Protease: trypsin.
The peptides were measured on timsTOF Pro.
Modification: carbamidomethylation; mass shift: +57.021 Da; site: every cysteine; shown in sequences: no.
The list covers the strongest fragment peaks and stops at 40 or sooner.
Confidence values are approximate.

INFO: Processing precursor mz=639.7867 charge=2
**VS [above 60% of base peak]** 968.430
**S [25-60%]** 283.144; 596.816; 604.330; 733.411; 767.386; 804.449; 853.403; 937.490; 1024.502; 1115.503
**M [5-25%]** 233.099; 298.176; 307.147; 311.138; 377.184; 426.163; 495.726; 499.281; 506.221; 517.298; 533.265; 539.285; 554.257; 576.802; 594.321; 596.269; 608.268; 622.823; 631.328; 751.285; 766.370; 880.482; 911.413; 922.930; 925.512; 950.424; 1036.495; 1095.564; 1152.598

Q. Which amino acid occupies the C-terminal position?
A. Residue: lysine (K).

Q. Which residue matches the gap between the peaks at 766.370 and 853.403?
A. The separation is 87.033, consistent with serine (S) at residue mass 87.032.

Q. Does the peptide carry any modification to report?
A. None to report.

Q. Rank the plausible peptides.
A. {"YFDSGDYNVAK": 0.99}

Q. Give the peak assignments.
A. 283.144 -> a2, 311.138 -> b2, 377.184 -> YNV internal, 426.163 -> b3, 594.321 -> y5, 766.370 -> y7, 853.403 -> y8, 950.424 -> y9-H2O, 968.430 -> y9, 1115.503 -> y10
Likely also present: SPGTGLYSQLEK (2+, m/z 640.33): 517.298 -> y4, 604.330 -> y5, 767.386 -> y6, 937.490 -> y8, 1095.564 -> y10